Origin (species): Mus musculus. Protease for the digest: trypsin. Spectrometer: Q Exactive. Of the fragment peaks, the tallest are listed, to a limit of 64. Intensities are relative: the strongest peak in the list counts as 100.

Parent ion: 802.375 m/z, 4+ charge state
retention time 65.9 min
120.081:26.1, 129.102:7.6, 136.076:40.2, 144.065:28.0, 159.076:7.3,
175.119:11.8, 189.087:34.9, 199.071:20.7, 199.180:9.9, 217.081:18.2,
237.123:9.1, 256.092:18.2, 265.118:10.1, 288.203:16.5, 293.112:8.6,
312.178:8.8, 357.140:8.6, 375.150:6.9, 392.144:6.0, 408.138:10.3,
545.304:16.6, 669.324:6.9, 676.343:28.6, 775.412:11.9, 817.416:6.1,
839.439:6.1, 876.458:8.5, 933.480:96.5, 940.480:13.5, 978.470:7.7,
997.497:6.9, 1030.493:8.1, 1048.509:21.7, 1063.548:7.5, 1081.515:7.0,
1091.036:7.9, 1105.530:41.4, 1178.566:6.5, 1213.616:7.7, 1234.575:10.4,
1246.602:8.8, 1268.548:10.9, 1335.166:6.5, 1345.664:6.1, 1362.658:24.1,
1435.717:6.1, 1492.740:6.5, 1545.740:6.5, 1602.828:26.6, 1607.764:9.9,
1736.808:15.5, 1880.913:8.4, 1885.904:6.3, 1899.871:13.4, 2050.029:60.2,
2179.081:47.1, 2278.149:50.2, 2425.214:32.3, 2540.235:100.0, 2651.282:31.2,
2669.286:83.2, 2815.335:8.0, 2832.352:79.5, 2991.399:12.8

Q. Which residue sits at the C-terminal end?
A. Arginine, R.

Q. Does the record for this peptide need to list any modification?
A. Yes. Mods: deamidation on N20.

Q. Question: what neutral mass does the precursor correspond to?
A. Result 3205.471 Da; calc: (m/z − 1.00728) × 4.

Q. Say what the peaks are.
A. 175.119 y1 +R; 288.203 y2 +L; 545.304 y5 +GAE; 676.343 y6 +M; 775.412 y7 +V; 876.458 y8 +T; 933.480 y9 +G; 1048.509 y10 +N[Deamidated]; 1105.530 y11 +G; 1234.575 y12 +E; 1362.658 y13 +K; 2050.029 y19; 2179.081 y20 +E; 2278.149 y21 +V; 2425.214 y22 +F; 2540.235 y23 +D; 2669.286 y24 +E; 2832.352 y25 +Y; 978.470 y26^3 +T; 217.081 b2 +DT; 375.150 b4 +GT; 1030.493 y10-18; 2651.282 y24-18; 2815.335 y25-17; 199.071 b2-18; 256.092 b3-18; 357.140 b4-18; 189.087 a2; 159.076 internal TG; 237.123 internal TY-28; 265.118 internal TY; 293.112 internal YE; 392.144 internal EDF; 408.138 internal YED; 120.081 immonium F; 136.076 immonium Y

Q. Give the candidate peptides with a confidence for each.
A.
* DTGTYEDFVEGLRVFDKEGN[Deamidated]GTVMGAELR: 99%

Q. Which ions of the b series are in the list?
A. b2 and b4.

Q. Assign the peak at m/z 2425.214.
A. m/z 2425.214, ion y22, the last 22 residues (FVEGLRVFDKEGNGTVMGAELR), charge 1+.